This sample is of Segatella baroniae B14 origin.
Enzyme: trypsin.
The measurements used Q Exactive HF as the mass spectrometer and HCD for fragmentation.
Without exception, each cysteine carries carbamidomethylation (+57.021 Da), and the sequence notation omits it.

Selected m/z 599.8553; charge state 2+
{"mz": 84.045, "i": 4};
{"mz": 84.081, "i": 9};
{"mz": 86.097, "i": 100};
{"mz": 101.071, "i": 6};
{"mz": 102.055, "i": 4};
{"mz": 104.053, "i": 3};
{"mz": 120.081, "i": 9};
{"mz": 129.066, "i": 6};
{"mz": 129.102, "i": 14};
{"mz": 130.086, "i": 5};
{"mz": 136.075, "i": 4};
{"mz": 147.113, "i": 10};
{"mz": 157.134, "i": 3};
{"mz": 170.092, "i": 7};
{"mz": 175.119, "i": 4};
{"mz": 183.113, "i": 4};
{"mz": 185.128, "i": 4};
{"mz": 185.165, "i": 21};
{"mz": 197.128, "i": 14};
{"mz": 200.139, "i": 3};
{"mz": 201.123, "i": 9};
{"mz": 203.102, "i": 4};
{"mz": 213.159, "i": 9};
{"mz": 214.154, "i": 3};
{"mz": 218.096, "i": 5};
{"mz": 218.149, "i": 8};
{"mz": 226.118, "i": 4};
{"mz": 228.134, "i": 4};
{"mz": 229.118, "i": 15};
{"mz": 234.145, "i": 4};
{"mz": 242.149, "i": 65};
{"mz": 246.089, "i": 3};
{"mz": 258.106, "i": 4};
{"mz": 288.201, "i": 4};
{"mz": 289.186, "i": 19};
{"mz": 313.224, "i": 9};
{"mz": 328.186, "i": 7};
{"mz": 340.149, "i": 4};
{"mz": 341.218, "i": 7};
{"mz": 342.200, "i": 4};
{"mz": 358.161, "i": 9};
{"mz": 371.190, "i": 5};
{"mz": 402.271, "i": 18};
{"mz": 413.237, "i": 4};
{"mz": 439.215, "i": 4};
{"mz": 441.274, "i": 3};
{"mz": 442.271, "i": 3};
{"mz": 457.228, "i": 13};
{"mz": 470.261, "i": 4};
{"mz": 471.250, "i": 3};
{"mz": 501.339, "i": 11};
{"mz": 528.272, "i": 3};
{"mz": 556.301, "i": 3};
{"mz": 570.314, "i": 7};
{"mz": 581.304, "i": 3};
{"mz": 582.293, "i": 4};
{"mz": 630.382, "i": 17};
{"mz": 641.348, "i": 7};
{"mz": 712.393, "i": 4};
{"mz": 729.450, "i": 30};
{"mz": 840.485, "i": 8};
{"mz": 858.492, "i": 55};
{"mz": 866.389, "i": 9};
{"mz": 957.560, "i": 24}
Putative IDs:
* GALVEVEVLAAK, probability 99%
PTMs: none; Chemical formula: C54H95N13O17; Calculated mass: 1197.6969 Da; Mass error: -0.7 ppm; Bond coverage: 10 of 11; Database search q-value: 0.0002; Species: Segatella baroniae; Measured neutral mass: 1197.696 Da
Labelled peaks: 147.113 -> y1, 218.149 -> y2, 289.186 -> y3, 402.271 -> y4, 501.339 -> y5, 630.382 -> y6, 729.450 -> y7, 858.492 -> y8, 957.560 -> y9, 129.066 -> b2, 242.149 -> b3, 341.218 -> b4, 470.261 -> b5, 129.102 -> y1-H2O, 130.086 -> y1-NH3, 200.139 -> y2-H2O, 201.123 -> y2-NH3, 840.485 -> y8-H2O, 101.071 -> a2, 214.154 -> a3, 313.224 -> a4, 157.134 -> internal AL-CO, 185.128 -> internal AL, 185.165 -> internal LV-CO, 213.159 -> internal LV, 229.118 -> internal VE, 328.186 -> internal VEV, 340.149 -> internal EVE-H2O, 342.200 -> internal LVE, 358.161 -> internal EVE, 413.237 -> internal ALVE, 457.228 -> internal VEVE, 84.045 -> imm E-H2O, 84.081 -> imm K-NH3, 86.097 -> imm L/I, 102.055 -> imm E